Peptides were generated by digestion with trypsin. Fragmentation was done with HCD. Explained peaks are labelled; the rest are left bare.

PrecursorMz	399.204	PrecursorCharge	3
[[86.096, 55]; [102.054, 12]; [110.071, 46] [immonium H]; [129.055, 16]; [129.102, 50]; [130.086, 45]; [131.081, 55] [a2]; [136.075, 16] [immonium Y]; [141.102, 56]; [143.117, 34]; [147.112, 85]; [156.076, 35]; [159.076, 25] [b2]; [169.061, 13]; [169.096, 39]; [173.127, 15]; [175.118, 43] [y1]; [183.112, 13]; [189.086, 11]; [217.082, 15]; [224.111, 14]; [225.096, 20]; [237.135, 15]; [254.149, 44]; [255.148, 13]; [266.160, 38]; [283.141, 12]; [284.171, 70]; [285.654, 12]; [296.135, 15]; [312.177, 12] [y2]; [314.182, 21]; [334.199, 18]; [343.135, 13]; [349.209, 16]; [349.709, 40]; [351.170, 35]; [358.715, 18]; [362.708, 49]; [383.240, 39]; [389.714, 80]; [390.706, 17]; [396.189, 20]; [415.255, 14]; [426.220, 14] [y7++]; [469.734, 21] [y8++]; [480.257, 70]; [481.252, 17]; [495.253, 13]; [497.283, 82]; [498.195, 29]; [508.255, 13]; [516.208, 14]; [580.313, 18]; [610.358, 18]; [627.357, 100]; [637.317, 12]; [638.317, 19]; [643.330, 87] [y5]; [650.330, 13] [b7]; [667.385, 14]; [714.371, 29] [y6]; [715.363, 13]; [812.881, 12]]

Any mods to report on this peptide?
No, nothing to report.

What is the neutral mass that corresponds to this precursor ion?
Subtract 1.00728 from the m/z and multiply the result by 3: 1194.590 Da.

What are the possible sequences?
SAVSHAPAYHR (secure)

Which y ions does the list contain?
y1, y2, y5, y6, y7 and y8.

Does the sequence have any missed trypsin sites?
Missed cleavages: none.

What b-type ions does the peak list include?
b2 and b7.

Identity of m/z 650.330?
The ion b7 gives the peak at m/z 650.330; it corresponds to the first 7 residues (SAVSHAP), charge 1+.